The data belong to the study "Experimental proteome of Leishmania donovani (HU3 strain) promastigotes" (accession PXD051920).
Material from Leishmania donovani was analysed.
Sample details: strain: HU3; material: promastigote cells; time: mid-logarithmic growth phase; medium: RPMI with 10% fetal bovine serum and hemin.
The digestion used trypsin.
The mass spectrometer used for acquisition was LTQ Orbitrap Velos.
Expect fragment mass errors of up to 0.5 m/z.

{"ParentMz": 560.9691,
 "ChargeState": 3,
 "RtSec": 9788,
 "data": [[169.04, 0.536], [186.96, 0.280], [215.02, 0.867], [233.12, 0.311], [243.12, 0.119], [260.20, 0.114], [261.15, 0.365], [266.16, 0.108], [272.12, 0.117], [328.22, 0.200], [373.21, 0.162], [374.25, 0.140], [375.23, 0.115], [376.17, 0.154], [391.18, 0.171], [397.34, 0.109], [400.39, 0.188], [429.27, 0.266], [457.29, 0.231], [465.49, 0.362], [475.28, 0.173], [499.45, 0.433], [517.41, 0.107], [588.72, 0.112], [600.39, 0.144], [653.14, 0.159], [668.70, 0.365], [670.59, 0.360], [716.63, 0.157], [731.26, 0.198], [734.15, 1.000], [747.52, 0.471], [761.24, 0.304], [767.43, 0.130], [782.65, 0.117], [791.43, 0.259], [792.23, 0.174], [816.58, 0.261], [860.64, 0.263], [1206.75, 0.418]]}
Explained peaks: 272.12 (y2) | 328.22 (b3-H2O) | 400.39 (y3) | 457.29 (b4-H2O) | 465.49 (y8^2) | 475.28 (b4) | 499.45 (y4) | 668.70 (y11^2) | 734.15 (y12^2) | 782.65 (y13-H2O^2) | 791.43 (y13^2) | 816.58 (y7) | 1206.75 (y10)
Ranked matches:
1. VDMENYLFGIVKPR, 99%
Modified residues: none
Calculated mass: 1679.8705 Da
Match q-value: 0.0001